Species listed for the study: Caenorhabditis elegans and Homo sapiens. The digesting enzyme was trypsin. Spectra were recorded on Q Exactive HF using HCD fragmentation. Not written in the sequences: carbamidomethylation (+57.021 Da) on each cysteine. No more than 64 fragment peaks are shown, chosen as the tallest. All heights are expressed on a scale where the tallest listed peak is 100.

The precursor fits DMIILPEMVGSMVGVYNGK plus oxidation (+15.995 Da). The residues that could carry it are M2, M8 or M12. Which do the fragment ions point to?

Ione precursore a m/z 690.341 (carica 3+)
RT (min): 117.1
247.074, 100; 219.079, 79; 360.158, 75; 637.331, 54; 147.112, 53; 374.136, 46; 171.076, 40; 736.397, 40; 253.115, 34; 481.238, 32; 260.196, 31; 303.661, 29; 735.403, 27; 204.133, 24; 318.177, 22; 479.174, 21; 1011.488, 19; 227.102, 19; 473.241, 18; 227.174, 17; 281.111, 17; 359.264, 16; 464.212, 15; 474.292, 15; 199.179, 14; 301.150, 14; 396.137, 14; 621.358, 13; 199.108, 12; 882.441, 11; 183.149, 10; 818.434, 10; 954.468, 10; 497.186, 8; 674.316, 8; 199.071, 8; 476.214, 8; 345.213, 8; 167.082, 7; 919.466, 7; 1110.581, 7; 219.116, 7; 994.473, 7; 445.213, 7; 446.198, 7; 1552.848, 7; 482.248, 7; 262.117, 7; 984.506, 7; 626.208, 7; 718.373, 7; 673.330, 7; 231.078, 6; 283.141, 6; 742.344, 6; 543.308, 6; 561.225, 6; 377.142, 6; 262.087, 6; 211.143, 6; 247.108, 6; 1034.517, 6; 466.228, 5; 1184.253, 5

The signal assigned to y9 at 954.468 and y10 at 1011.488 is compatible with M8 and not with M12. A modification at M8 accounts for b2 at 247.074, b3 at 360.158 and b4 at 473.241, whereas one at M2 does not. M8 carries the modification: DMIILPEM[Oxidation]VGSMVGVYNGK.

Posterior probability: 99%
Fragment matches: 247.07: b2, 219.08: a2, 360.16: b3, 637.33: y6, 147.11: y1, 374.14: internal PEM[Oxidation], 736.40: y7, 481.24: y4, 204.13: y2, 318.18: y3, 1011.49: y10, 227.10: internal PE, 473.24: b4, 227.17: internal II, 464.21: y4-NH3, 199.18: internal II-CO, 301.15: y3-NH3, 199.11: internal PE-CO, 183.15: internal LP-CO, 954.47: y9, 994.47: y10-NH3, 742.34: y14++, 211.14: internal LP